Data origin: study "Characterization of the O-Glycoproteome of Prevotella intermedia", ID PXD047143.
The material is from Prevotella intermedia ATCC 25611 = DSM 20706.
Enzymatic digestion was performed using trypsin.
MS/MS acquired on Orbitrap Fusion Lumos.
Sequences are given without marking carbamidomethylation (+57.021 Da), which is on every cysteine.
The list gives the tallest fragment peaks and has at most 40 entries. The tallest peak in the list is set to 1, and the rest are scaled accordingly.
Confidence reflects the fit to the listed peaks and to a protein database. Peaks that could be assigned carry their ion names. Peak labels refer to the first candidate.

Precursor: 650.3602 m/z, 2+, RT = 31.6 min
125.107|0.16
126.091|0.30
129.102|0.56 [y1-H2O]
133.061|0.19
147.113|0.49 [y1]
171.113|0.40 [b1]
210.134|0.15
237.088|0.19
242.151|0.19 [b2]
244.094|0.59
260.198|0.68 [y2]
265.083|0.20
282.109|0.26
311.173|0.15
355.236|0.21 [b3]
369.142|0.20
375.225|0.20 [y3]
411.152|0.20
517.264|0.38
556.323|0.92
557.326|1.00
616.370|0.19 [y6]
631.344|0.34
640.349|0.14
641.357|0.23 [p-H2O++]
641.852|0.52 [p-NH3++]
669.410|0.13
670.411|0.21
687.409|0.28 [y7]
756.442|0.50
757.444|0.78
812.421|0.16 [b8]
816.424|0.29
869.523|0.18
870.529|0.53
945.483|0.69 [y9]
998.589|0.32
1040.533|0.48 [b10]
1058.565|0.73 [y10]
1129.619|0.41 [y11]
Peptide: [Acetyl]-KAIEEAGAIDLK
Certainty: 90%
Calculated mass: 1298.7082 Da
Stretches of unproven order: G7-A8